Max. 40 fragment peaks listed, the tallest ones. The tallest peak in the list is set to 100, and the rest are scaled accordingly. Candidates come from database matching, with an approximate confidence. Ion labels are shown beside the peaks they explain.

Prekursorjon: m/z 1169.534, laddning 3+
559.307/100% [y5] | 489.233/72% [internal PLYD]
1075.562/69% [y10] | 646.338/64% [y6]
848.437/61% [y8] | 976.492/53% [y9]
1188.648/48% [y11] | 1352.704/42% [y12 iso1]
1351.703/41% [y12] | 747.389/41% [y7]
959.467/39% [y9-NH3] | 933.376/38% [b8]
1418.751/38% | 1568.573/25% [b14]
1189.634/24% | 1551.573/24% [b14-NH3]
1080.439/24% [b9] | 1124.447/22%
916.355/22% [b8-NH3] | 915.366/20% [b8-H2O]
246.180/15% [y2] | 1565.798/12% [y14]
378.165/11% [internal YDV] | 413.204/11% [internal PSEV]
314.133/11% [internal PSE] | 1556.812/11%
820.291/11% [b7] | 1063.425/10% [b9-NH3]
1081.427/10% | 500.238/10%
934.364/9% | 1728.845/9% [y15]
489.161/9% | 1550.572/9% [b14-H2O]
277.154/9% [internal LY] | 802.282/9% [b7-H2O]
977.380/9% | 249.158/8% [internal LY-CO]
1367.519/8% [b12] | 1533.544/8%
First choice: TMGDDWNLFDGDSNPLYDVYIVQTTSPSEVK
Reliability: secure
Mods: none; Elemental formula: C155H228N36O55S; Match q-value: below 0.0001; Neutral mass: 3505.580 Da

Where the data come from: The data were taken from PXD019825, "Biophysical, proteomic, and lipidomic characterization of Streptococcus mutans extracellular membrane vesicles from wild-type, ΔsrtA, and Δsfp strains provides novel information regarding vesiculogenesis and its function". In terms of species, the sample is from Streptococcus mutans serotype C. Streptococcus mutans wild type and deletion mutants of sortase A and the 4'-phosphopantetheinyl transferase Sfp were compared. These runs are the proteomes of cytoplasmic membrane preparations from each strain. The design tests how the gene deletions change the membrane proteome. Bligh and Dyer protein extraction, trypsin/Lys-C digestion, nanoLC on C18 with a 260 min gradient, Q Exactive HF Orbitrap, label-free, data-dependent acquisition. Enzyme used for proteolysis: trypsin. The spectra were recorded on Q Exactive HF.